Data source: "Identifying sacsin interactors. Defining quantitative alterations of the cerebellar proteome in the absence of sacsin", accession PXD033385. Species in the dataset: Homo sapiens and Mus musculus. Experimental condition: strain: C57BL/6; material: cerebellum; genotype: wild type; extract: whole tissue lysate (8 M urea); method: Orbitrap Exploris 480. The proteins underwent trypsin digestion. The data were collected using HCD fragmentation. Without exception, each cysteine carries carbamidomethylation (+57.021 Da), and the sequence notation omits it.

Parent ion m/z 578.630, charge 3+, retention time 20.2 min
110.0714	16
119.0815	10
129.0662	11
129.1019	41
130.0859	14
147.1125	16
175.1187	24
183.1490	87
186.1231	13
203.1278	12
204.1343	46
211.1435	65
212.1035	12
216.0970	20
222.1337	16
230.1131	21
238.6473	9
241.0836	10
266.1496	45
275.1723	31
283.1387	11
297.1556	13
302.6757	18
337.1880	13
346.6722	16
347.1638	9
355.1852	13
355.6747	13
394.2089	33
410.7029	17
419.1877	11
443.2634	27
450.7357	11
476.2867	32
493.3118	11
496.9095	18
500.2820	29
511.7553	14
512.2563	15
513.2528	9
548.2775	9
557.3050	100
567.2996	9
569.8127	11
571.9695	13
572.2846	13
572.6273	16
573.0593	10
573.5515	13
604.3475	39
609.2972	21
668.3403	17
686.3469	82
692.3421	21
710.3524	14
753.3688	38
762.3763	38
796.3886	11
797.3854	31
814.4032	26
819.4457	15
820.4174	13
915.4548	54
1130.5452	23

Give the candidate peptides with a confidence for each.
PLPPAQSQTQEGGPAAGK (0.99)

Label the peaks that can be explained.
internal-AG = 129.0662, y1-H2O = 129.1019, y1-NH3 = 130.0859, y1 = 147.1125, a2 = 183.1490, y2-H2O = 186.1231, y2 = 204.1343, b2 = 211.1435, internal-GGP = 212.1035, internal-QS = 216.0970, y5^2 = 222.1337, internal-QT = 230.1131, internal-PPA = 266.1496, y3 = 275.1723, internal-GGPA = 283.1387, internal-PAQ = 297.1556, internal-PPAQ = 394.2089, y5 = 443.2634, b5 = 476.2867, y6 = 500.2820, y11-H2O^2 = 513.2528, y7 = 557.3050, p-H2O^3 = 572.6273, b6 = 604.3475, internal-PPAQSQ = 609.2972, y8-H2O = 668.3403, y8 = 686.3469, y16-H2O^2 = 753.3688, y16^2 = 762.3763, y9-H2O = 796.3886, y9-NH3 = 797.3854, y9 = 814.4032, b8 = 819.4457, y10 = 915.4548, y12 = 1130.5452

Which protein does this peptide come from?
Microtubule-associated protein 6 (Map6, Q7TSJ2, Mus musculus), residues 255 to 272.